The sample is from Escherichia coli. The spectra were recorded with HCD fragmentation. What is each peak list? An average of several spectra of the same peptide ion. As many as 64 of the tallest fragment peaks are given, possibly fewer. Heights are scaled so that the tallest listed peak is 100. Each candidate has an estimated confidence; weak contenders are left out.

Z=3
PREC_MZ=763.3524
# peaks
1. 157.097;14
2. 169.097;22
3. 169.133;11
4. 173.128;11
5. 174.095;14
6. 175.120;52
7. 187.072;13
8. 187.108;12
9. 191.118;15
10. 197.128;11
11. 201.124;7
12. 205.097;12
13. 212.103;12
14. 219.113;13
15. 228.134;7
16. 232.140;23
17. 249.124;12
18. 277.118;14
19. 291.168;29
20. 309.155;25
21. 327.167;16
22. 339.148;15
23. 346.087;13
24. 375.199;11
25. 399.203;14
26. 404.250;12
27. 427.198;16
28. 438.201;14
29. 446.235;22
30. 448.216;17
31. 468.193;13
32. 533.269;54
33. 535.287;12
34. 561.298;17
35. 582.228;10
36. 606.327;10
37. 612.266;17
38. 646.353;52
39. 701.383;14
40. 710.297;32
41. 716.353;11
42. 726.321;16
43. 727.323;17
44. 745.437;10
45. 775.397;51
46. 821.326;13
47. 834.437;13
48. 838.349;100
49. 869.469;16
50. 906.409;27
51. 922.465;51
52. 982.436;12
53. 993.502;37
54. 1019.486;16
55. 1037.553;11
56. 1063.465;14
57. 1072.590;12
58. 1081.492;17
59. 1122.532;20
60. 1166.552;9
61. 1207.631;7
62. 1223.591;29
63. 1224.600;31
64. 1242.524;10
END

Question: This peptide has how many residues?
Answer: It contains 18 residues.

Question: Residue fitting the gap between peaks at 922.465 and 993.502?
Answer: That is a gap of 71.037, so it matches alanine (A) (residue mass 71.037).

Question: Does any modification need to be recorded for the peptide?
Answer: Yes, an N-acetylhexosamine on N3.

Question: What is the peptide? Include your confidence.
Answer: HEN(+203.08)QQPQTEAFELSAAER
How sure: probable, 90%
Other possibilities: HENQQPQT(+203.08)EAFELSAAER (unlikely, 10%)
Positional isomers that this scan does not fully resolve.

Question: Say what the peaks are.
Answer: {"175.120": "y1", "309.155": "internal-PQT-H2O", "327.167": "internal-PQT", "375.199": "y3", "446.235": "y4", "533.269": "y5", "646.353": "y6", "775.397": "y7", "922.465": "y8", "993.502": "y9", "1223.591": "y11", "1224.600": "y11 M+1"}